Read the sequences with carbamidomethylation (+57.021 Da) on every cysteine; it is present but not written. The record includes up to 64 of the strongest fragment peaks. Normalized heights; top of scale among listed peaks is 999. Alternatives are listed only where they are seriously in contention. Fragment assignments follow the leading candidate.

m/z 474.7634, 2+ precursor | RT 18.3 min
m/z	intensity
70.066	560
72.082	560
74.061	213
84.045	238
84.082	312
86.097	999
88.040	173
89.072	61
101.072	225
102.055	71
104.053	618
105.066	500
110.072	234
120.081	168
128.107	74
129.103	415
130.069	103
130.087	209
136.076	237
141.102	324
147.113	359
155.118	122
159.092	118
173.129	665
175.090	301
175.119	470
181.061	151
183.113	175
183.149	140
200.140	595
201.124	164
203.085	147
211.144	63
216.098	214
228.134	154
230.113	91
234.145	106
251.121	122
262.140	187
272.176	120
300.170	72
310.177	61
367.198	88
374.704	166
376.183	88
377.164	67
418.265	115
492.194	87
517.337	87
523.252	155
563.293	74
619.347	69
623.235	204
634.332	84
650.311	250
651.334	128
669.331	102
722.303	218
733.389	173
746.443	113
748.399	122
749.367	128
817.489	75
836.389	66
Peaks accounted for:
m/z 147.11: y1 +K
m/z 234.15: y2 +S
m/z 418.27: y4 +AL
m/z 517.34: y5 +V
m/z 746.44: y7 +TQ
m/z 203.09: b2 +MA
m/z 129.10: y1-H2O
m/z 130.09: y1-NH3
m/z 201.12: y4-NH3(2+)
m/z 175.09: a2
m/z 72.08: imm V
m/z 74.06: imm T
m/z 84.05: imm Q-NH3
m/z 84.08: imm K-NH3
m/z 86.10: imm L/I
m/z 101.07: imm Q
m/z 104.05: imm M
Top candidate: MATQVALSK
Estimated probability: 0.95
Competing matches: nothing close
Mods: none
Formula: C40H73N11O13S
Monoisotopic mass: 947.5110 Da
Precursor mass error: +1.3 ppm
Intensity explained: 38%
Bonds covered: 5 of 8
Observed mass: 947.512 Da
Order taken from the database: M1-A2, T3-Q4, A6-L7

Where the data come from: Peptides were generated by digestion with trypsin. MS/MS fragmentation: HCD.